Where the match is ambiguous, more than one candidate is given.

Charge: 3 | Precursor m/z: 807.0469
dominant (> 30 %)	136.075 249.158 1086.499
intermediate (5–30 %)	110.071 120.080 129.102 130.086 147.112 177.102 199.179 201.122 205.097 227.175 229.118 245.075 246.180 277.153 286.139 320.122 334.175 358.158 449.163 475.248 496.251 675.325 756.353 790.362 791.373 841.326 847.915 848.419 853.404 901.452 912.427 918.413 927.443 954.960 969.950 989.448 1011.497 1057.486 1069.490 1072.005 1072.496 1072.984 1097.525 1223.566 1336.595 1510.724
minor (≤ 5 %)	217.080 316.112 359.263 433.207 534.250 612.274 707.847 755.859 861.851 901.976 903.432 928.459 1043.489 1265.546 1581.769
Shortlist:
#1 YLGFDELASSLHPAQDAENDVK (secure)
Mods: none
Elemental formula: C106H159N27O38
Precursor mass error: -6.2 ppm
Matched intensity: 74%
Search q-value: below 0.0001
Stretches of unproven order: Y1-L2, S9-L11, A17-E18, N19-D20
Peak identities: Y immonium = 136.08 | a2 = 249.16 | y10 = 1086.50 | b2 = 277.15 | y2 = 246.18 | y1-H2O = 129.10 | y1 = 147.11 | F immonium = 120.08 | H immonium = 110.07 | y20²⁺ = 1072.01 | b3 = 334.18 | int. SL = 201.12 | y11 = 1223.57 | y1-NH3 = 130.09 | y15²⁺ = 791.37 | int. DE = 245.08 | y6 = 675.33 | y18²⁺ = 969.95 | int. GFD = 320.12 | int. GF-CO = 177.10 | y16²⁺+i = 848.42 | y9 = 989.45 | int. DEL = 358.16 | y4 = 475.25 | y17²⁺ = 912.43 | y14 = 1510.72 | int. GFDE = 449.16 | y7 = 790.36 | y16²⁺ = 847.92 | y8 = 918.41 | int. GF = 205.10 | y17-H2O²⁺ = 903.43 | y19²⁺ = 1043.49 | int. LGFD = 433.21 | y14²⁺ = 755.86 | y11²⁺ = 612.27 | int. DAE = 316.11 | int. DE-CO = 217.08

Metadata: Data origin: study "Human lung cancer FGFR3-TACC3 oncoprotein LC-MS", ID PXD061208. Origin (species): Homo sapiens. The sample: strain: A549; material: cell lysate immunoprecipitate; extract: anti-FLAG immunoprecipitation. Peptides were produced with trypsin as the protease. Spectra were acquired by HCD fragmentation; the instrument was Orbitrap Exploris 480.